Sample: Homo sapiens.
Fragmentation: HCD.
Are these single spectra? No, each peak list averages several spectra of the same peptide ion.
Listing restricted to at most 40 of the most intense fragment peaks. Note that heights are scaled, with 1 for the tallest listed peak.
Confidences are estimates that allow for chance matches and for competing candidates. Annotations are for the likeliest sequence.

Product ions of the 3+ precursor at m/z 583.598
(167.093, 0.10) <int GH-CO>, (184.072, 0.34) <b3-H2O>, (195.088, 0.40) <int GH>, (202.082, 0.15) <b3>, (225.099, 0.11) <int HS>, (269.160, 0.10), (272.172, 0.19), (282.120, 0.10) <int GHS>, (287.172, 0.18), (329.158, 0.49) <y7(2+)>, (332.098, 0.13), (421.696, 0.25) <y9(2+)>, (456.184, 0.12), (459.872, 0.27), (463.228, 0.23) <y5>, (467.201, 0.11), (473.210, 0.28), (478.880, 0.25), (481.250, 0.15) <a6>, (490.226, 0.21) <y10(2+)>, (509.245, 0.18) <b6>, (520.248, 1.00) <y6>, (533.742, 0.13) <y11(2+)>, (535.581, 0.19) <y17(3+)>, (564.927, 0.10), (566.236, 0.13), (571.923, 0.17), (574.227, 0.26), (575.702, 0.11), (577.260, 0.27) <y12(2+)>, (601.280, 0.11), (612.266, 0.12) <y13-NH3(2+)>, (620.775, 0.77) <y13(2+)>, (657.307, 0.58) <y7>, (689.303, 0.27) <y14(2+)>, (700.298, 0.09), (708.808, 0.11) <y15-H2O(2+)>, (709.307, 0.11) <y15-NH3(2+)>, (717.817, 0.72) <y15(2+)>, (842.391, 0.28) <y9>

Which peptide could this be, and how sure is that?
GSGLGHSSSHGQHGSGSGR
Reliability: firm, 99%